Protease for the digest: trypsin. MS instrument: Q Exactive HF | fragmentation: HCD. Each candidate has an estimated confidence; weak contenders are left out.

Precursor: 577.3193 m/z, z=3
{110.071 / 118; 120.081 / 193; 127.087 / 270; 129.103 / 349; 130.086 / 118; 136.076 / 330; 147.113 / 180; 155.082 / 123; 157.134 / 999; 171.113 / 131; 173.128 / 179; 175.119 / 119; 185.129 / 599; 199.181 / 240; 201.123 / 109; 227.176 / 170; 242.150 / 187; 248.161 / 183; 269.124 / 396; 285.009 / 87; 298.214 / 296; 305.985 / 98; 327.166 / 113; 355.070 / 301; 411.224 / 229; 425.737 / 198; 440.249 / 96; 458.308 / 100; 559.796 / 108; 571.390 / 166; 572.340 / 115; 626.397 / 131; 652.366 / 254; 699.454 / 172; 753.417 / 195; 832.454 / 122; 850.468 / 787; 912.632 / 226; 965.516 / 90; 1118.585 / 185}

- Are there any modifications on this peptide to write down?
  Modifications to report: none.

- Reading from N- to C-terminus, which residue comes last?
  Residue: lysine (K).

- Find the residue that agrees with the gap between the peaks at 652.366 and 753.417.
  The interval measures 101.051 and matches threonine (T), residue mass 101.048.

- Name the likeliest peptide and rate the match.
  AIILSNPGNPTGAIYTK
Estimated probability: 0.99

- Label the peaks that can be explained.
  y1 = 147.113 | y2 = 248.161 | y3 = 411.224 | y6 = 652.366 | y7 = 753.417 | y8 = 850.468 | y8(2+) = 425.737 | y11 = 1118.585 | y11(2+) = 559.796 | b2 = 185.129 | b3 = 298.214 | y1-H2O = 129.103 | y1-NH3 = 130.086 | y8-H2O = 832.454 | a2 = 157.134 | int PG-CO = 127.087 | int PG = 155.082 | int LS-CO = 173.128 | int II-CO = 199.181 | int LS = 201.123 | int II = 227.176 | int GAI = 242.150 | int NPG = 269.124 | int PTGA = 327.166 | int PTGAI = 440.249 | imm Y = 136.076

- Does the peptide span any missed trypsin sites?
  Missed sites: 0.